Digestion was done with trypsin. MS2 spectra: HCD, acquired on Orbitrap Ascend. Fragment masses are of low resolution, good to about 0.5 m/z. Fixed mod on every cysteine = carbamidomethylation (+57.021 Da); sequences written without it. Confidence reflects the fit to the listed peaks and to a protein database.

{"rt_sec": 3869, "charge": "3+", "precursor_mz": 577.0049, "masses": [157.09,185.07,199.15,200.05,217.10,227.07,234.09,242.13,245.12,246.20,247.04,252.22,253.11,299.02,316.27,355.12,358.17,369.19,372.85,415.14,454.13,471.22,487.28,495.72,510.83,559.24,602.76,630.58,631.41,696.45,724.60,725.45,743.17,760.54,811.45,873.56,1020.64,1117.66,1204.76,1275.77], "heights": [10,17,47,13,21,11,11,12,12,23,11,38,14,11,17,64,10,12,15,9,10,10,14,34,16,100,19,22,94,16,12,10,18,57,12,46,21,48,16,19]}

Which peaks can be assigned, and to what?
y9++ (559.24); y5 (631.41); b7++ (355.12); y6 (760.54); y9 (1117.66); a2 or y3++ (199.15); y7 (873.56); y8 (1020.64); y11 (1275.77); y10++ (602.76); y13-H2O++ (743.17); y1 (185.07); y5++ (316.27); y8++ (510.83); y10 (1204.76); b2 (227.07)

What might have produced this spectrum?
LLQVASPFLEPHLVR[Label:13C(6)15N(4)] (99%)

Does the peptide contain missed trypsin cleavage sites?
None present.

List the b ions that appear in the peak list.
b2 and b7.

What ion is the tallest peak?
Peak m/z 559.24 -> y9++: the last 9 residues (PFLEPHLVR), charge 2+.